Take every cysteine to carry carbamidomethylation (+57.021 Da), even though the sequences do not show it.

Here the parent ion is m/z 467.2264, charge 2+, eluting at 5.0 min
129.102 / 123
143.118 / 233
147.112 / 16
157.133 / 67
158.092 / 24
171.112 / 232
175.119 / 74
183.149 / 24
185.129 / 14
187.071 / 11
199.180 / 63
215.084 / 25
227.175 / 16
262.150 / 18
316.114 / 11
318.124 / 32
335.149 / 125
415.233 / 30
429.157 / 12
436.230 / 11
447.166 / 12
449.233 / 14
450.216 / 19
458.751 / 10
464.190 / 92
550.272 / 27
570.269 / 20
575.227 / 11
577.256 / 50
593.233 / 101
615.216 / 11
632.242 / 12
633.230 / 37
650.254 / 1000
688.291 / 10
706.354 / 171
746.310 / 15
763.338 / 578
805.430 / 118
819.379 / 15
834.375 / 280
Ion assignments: y1 +R (175.119) | y2 +C (335.149) | y3 +E (464.190) | y4 +E (593.233) | y5 +G (650.254) | y6 +I (763.338) | y7 +A (834.375) | b2 +VA (171.112) | y1-NH3 (158.092) | y2-NH3 (318.124) | y3-NH3 (447.166) | y4-H2O (575.227) | y5-H2O (632.242) | y5-NH3 (633.230) | y6-NH3 (746.310) | a2 (143.118) | int AI-CO (157.133) | int AI (185.129) | int GE (187.071) | int GEE (316.114)
Possible identities: {"VAIGEECR": 0.99}
Modifications: only the fixed ones
Molecular formula: C37H64N12O14S
Mass error: -0.3 ppm
Matched intensity: 79%

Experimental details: The proteins were cleaved with trypsin. Instrument: Orbitrap Fusion Lumos.